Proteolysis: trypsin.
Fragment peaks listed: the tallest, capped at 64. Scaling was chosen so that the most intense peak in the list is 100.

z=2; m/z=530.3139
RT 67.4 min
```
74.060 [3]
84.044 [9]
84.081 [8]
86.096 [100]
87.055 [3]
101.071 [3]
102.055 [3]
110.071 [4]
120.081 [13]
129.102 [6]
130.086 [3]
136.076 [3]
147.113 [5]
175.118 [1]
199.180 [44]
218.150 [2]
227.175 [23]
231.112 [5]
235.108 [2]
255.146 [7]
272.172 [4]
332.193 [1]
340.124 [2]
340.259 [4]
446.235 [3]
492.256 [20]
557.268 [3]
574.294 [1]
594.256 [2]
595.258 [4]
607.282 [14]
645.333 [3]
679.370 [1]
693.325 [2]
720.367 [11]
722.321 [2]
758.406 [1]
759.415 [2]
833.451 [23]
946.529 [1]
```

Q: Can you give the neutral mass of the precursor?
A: The expression (m/z − 1.00728) × 2 evaluates to 1058.613 Da.

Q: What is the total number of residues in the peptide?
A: The peptide is 9 residues long.

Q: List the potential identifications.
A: IILIDGYPR (confidence 0.99)

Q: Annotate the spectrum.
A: 86.10 = L/I immonium | 199.18 = a2 | 227.18 = b2 | 833.45 = y7 | 492.26 = y4 | 607.28 = y5 | 720.37 = y6 | 255.15 = y2-17 | 340.26 = b3 | 272.17 = y2 | 136.08 = Y immonium | 175.12 = y1 | 946.53 = y8

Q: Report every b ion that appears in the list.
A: b2 and b3.